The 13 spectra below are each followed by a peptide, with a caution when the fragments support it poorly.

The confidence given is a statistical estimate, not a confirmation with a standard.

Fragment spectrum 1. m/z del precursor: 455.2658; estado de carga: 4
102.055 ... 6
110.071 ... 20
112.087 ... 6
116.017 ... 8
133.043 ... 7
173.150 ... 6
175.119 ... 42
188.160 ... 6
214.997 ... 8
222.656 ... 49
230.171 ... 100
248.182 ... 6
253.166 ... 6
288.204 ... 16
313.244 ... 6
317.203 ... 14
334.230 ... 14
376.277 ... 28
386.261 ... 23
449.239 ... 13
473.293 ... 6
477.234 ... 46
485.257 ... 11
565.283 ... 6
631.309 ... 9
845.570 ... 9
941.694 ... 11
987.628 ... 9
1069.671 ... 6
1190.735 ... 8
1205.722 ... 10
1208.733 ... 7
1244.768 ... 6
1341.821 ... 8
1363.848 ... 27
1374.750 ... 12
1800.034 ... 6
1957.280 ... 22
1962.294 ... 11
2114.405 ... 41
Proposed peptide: unidentified

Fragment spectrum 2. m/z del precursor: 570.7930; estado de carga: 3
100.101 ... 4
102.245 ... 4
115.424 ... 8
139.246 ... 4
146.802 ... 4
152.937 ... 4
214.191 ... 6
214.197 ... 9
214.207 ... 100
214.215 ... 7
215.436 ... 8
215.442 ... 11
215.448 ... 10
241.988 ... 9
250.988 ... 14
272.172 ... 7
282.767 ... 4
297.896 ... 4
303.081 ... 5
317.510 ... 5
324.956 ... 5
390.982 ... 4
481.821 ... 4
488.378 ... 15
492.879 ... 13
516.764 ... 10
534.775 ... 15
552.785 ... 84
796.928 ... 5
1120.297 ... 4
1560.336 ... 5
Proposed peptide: none found

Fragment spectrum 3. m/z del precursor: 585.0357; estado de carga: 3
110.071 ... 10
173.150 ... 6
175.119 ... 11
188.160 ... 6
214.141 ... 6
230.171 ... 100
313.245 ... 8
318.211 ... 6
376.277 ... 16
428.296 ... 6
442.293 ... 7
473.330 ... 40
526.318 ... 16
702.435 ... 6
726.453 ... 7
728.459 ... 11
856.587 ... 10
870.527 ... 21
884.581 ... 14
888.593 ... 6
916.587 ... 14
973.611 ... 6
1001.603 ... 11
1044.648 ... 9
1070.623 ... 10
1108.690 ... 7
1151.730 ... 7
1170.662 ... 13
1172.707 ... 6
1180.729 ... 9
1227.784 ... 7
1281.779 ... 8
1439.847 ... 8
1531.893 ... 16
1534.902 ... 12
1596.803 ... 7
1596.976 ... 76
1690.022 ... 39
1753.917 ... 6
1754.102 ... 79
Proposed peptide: unassigned

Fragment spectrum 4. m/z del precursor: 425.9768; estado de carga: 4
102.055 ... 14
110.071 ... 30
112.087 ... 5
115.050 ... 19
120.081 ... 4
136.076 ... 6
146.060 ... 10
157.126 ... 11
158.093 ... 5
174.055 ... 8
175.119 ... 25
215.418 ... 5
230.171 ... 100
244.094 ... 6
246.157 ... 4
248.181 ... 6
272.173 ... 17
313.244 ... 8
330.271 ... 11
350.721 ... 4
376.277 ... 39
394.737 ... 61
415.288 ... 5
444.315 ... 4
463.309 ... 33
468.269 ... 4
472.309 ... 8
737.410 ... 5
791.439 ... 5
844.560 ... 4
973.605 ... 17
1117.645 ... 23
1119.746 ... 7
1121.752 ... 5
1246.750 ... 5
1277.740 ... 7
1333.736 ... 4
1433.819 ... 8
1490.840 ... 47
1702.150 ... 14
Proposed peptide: no confident match

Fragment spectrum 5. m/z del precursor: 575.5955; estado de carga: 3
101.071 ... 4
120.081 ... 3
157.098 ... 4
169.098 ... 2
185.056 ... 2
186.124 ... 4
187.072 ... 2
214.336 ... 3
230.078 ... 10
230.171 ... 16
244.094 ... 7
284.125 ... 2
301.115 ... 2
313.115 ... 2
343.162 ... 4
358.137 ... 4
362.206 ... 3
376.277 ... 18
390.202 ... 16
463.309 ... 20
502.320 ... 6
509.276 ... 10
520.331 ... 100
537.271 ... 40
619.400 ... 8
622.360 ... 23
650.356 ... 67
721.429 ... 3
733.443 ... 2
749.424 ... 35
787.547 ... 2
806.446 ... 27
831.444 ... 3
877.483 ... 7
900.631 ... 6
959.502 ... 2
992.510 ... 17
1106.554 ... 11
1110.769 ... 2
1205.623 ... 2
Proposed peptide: unassigned

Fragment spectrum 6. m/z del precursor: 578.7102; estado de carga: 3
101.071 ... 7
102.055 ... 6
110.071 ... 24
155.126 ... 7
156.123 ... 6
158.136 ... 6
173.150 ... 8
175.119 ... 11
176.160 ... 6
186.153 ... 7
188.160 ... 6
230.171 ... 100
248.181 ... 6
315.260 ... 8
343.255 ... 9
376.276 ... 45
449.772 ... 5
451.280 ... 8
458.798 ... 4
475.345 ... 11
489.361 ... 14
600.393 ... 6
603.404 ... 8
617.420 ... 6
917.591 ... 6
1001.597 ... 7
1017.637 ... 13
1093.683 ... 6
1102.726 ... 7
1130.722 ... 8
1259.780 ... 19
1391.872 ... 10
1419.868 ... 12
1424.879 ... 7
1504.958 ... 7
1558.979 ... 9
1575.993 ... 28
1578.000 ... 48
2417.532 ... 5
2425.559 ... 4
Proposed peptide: unidentified

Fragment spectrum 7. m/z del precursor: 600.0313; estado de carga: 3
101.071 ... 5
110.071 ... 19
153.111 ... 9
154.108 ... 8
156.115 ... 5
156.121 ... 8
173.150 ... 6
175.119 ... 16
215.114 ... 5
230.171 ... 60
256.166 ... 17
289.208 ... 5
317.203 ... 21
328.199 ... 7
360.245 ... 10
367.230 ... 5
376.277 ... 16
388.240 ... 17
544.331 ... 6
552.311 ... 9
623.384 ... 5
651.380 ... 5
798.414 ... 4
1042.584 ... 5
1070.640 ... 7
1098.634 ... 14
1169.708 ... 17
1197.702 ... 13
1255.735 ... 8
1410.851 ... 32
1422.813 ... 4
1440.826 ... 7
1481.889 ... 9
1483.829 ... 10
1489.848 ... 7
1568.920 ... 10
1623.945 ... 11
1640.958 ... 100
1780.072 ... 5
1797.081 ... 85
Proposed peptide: unidentified

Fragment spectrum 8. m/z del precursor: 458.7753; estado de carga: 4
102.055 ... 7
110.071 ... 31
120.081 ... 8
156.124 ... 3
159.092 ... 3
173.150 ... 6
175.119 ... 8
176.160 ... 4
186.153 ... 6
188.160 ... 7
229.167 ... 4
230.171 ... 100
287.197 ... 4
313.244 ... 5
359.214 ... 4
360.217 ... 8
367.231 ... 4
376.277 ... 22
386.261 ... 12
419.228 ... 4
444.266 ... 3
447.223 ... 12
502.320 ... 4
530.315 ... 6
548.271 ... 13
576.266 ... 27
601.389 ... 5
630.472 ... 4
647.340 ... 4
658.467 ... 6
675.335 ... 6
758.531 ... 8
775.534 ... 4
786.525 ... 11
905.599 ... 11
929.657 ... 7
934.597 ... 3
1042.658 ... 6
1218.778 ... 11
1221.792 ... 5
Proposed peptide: [TMT6plex]-AK[TMT6plex]QFHEAWK[TMT6plex] (0.45); alternatively other (0.55)
Peak identities:
102.055 ... 7 (E immonium)
110.071 ... 31 (H immonium)
120.081 ... 8 (F immonium)
156.124 ... 3 (none)
159.092 ... 3 (W immonium)
173.150 ... 6 (none)
175.119 ... 8 (none)
176.160 ... 4 (none)
186.153 ... 6 (none)
188.160 ... 7 (none)
229.167 ... 4 (none)
230.171 ... 100 (intact tag)
287.197 ... 4 (none)
313.244 ... 5 (none)
359.214 ... 4 (none)
360.217 ... 8 (none)
367.231 ... 4 (none)
376.277 ... 22 (y1)
386.261 ... 12 (none)
419.228 ... 4 (none)
444.266 ... 3 (none)
447.223 ... 12 (none)
502.320 ... 4 (none)
530.315 ... 6 (none)
548.271 ... 13 (none)
576.266 ... 27 (none)
601.389 ... 5 (none)
630.472 ... 4 (a2)
647.340 ... 4 (none)
658.467 ... 6 (b2)
675.335 ... 6 (none)
758.531 ... 8 (a3)
775.534 ... 4 (none)
786.525 ... 11 (b3)
905.599 ... 11 (none)
929.657 ... 7 (none)
934.597 ... 3 (none)
1042.658 ... 6 (none)
1218.778 ... 11 (none)
1221.792 ... 5 (none)

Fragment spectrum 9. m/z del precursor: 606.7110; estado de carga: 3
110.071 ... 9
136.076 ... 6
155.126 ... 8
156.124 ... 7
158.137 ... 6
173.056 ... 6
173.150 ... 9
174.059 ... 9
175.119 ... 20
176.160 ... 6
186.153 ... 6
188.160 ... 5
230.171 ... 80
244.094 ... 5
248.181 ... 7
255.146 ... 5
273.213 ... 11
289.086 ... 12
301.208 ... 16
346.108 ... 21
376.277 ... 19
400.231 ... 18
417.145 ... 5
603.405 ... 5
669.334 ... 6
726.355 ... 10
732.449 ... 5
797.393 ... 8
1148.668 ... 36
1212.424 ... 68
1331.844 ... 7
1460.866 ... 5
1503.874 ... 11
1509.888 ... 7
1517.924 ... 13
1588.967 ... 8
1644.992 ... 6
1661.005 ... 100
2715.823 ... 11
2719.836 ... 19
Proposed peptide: [TMT6plex]-AENK[TMT6plex]RNTGIK[TMT6plex] (0.40); alternatively other (0.60)
Peak identities:
110.071 ... 9 (none)
136.076 ... 6 (none)
155.126 ... 8 (none)
156.124 ... 7 (none)
158.137 ... 6 (none)
173.056 ... 6 (none)
173.150 ... 9 (none)
174.059 ... 9 (none)
175.119 ... 20 (none)
176.160 ... 6 (none)
186.153 ... 6 (none)
188.160 ... 5 (none)
230.171 ... 80 (intact tag)
244.094 ... 5 (none)
248.181 ... 7 (none)
255.146 ... 5 (none)
273.213 ... 11 (a1)
289.086 ... 12 (none)
301.208 ... 16 (b1)
346.108 ... 21 (none)
376.277 ... 19 (y1)
400.231 ... 18 (none)
417.145 ... 5 (none)
603.405 ... 5 (none)
669.334 ... 6 (none)
726.355 ... 10 (none)
732.449 ... 5 (none)
797.393 ... 8 (none)
1148.668 ... 36 (none)
1212.424 ... 68 (none)
1331.844 ... 7 (none)
1460.866 ... 5 (none)
1503.874 ... 11 (none)
1509.888 ... 7 (none)
1517.924 ... 13 (y9)
1588.967 ... 8 (none)
1644.992 ... 6 (none)
1661.005 ... 100 (none)
2715.823 ... 11 (none)
2719.836 ... 19 (none)

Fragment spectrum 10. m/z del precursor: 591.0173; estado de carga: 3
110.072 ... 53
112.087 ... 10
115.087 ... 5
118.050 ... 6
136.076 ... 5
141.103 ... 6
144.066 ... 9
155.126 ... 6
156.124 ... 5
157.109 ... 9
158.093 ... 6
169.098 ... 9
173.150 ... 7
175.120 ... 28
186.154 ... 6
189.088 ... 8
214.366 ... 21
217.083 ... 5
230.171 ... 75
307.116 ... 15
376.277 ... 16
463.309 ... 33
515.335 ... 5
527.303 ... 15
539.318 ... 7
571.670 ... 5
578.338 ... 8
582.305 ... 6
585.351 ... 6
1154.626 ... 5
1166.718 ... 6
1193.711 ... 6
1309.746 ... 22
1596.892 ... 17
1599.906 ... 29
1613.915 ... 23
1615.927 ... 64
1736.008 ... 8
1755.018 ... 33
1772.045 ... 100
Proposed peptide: no reliable match

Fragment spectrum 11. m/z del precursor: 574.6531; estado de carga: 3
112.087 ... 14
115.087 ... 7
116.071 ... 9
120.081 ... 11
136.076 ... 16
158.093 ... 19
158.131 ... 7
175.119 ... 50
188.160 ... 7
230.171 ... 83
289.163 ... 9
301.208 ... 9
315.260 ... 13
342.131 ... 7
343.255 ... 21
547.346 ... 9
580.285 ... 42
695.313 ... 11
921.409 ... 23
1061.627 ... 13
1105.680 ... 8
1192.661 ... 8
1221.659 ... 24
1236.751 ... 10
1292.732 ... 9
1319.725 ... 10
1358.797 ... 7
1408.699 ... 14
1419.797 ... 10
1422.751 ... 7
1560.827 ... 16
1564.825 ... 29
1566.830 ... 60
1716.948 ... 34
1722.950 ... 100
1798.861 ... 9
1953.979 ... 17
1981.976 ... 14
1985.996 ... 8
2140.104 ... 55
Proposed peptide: [TMT6plex]-ALC[Carbamidomethyl]K[TMT6plex]EC[Carbamidomethyl]VVER (0.65); alternatively other (0.35)
Peak identities:
112.087 ... 14 (R-NH3 immonium)
115.087 ... 7 (none)
116.071 ... 9 (none)
120.081 ... 11 (none)
136.076 ... 16 (none)
158.093 ... 19 (y1-NH3)
158.131 ... 7 (none)
175.119 ... 50 (y1)
188.160 ... 7 (none)
230.171 ... 83 (intact tag)
289.163 ... 9 (none)
301.208 ... 9 (b1)
315.260 ... 13 (none)
342.131 ... 7 (none)
343.255 ... 21 (none)
547.346 ... 9 (none)
580.285 ... 42 (none)
695.313 ... 11 (none)
921.409 ... 23 (none)
1061.627 ... 13 (none)
1105.680 ... 8 (none)
1192.661 ... 8 (none)
1221.659 ... 24 (none)
1236.751 ... 10 (none)
1292.732 ... 9 (none)
1319.725 ... 10 (b7)
1358.797 ... 7 (none)
1408.699 ... 14 (none)
1419.797 ... 10 (none)
1422.751 ... 7 (none)
1560.827 ... 16 (none)
1564.825 ... 29 (none)
1566.830 ... 60 (none)
1716.948 ... 34 (none)
1722.950 ... 100 (none)
1798.861 ... 9 (none)
1953.979 ... 17 (none)
1981.976 ... 14 (none)
1985.996 ... 8 (none)
2140.104 ... 55 (none)

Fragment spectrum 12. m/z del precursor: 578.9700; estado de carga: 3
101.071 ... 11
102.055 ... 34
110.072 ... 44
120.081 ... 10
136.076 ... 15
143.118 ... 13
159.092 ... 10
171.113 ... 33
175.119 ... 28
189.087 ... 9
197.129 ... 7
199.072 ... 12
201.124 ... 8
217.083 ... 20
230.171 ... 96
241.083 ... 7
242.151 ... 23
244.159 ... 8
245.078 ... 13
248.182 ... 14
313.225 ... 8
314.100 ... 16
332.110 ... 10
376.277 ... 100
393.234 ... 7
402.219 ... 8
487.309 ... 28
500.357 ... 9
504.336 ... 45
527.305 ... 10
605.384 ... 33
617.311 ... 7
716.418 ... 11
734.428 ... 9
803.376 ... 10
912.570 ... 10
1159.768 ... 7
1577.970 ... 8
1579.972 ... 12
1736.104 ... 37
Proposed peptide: none found

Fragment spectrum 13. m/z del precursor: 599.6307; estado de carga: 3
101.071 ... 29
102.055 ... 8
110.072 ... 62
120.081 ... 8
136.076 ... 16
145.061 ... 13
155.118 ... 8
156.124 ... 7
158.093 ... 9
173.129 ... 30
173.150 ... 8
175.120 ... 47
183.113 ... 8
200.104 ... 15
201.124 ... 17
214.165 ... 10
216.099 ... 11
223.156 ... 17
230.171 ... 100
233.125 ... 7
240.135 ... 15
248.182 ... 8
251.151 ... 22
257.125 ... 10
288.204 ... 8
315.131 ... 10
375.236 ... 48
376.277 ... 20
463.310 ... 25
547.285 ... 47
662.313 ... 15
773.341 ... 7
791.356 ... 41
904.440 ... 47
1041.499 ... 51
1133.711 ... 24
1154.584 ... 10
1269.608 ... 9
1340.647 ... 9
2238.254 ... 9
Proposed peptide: unassigned

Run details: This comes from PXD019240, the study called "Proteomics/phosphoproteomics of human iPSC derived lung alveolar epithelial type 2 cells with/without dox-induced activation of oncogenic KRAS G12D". Organism of origin: Homo sapiens. Proteins were subjected to digestion with trypsin. The data come from Q Exactive HF-X. Multiply charged fragments may be listed at their singly charged m/z, since the data were charge-deconvoluted.